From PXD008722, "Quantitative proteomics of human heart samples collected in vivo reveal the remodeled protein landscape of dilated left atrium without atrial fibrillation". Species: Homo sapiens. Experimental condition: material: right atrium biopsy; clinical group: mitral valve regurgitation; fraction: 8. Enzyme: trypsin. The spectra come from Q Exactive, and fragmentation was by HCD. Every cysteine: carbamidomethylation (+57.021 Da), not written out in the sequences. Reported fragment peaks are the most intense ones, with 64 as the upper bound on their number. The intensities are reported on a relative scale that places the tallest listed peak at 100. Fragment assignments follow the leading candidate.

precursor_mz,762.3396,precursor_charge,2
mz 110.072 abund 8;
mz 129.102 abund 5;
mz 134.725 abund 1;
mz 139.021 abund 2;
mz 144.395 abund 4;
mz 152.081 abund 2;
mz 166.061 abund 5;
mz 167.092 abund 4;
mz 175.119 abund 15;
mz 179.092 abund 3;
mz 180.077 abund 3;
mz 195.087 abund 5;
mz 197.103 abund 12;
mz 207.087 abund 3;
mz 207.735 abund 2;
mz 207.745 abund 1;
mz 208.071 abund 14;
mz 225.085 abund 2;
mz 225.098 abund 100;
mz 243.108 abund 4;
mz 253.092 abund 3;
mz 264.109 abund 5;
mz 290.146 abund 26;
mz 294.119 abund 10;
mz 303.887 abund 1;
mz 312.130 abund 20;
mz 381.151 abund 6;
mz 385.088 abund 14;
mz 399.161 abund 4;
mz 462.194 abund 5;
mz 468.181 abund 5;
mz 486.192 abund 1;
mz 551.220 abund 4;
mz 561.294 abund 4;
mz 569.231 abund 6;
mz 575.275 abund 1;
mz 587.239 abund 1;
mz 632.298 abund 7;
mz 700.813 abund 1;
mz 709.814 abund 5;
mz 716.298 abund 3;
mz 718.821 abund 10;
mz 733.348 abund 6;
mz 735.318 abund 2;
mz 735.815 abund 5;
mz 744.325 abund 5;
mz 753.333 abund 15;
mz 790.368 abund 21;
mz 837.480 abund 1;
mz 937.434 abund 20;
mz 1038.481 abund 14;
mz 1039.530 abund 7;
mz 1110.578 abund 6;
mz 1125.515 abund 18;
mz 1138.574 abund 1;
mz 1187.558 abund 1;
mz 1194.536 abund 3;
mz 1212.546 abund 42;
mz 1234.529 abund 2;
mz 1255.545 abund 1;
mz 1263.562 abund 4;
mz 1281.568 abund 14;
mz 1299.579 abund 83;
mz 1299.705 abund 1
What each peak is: 110.072 [Imm-H] | 175.119 [y1] | 197.103 [a2] | 207.087 [b2-18] | 225.098 [b2] | 290.146 [y2] | 294.119 [b3-18] | 312.130 [b3] | 381.151 [b4-18] | 399.161 [b4] | 462.194 [y4] | 468.181 [b5-18] | 486.192 [b5] | 569.231 [b6-18] | 575.275 [y5] | 587.239 [b6] | 632.298 [y6] | 709.814 [y14-18(2+)] | 716.298 [b7-18] | 718.821 [y14(2+)] | 733.348 [y7] | 753.333 [precursor-18(2+)] | 790.368 [y8] | 937.434 [y9] | 1038.481 [y10] | 1125.515 [y11] | 1194.536 [y12-18] | 1212.546 [y12] | 1234.529 [b13] | 1281.568 [y13-18] | 1299.579 [y13]
Possible peptides:
* SHSSSTFGTGLGDDR (99%)
Mods: none | Monoisotopic mass: 1522.6648 Da | Mass error: -0.1 ppm | Protein's organism: Homo sapiens | Precursor neutral mass: 1522.665 Da | Order not shown by the fragments: G12-D13